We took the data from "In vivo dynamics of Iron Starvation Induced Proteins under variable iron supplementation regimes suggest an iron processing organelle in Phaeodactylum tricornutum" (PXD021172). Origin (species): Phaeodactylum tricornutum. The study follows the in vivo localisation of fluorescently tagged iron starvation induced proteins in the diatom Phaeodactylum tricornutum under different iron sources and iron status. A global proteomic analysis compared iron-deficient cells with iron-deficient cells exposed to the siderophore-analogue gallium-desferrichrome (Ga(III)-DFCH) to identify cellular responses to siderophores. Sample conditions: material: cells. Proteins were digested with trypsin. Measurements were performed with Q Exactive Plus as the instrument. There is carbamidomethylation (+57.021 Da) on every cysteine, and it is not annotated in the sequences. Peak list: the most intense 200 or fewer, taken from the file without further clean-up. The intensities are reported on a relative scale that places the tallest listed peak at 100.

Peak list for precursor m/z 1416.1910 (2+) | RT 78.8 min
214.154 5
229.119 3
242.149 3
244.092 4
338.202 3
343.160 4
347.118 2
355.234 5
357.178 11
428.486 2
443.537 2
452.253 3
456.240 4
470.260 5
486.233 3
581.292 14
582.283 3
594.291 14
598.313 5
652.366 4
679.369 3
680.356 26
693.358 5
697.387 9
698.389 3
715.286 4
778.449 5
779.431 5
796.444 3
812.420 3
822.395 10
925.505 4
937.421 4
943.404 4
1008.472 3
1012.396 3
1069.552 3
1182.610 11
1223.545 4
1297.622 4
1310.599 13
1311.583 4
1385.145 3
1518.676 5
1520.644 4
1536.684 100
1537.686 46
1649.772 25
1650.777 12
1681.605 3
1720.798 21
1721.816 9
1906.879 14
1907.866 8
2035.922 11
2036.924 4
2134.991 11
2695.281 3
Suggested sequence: QLIDQVVEWALPESTNADEVSCTVK
Estimated confidence: high
Close rivals: none in contention
Molecular formula: C122H195N31O44S; Intensity explained: 88%; Organism: Phaeodactylum tricornutum
Assignments:
- 594.291: y5
- 693.358: y6
- 822.395: y7
- 937.421: y8
- 1008.472: y9
- 1223.545: y11
- 1310.599: y12
- 1536.684: y14
- 1649.772: y15
- 1720.798: y16
- 1906.879: y17
- 2035.922: y18
- 2134.991: y19
- 242.149: b2
- 355.234: b3
- 470.260: b4
- 598.313: b5
- 697.387: b6
- 796.444: b7
- 925.505: b8
- 1182.610: b10
- 1518.676: y14-18
- 338.202: b3-17
- 452.253: b4-18
- 581.292: b5-17
- 679.369: b6-18
- 680.356: b6-17
- 778.449: b7-18
- 779.431: b7-17
- 214.154: a2
- 229.119: int. ID
- 244.092: int. DQ
- 343.160: int. DQV
- 357.178: int. IDQ
- 486.233: int. VEWA
- 698.389: b6 13C
- 1537.686: y14 13C
- 1650.777: y15 13C
- 1721.816: y16 13C
- 2036.924: y18 13C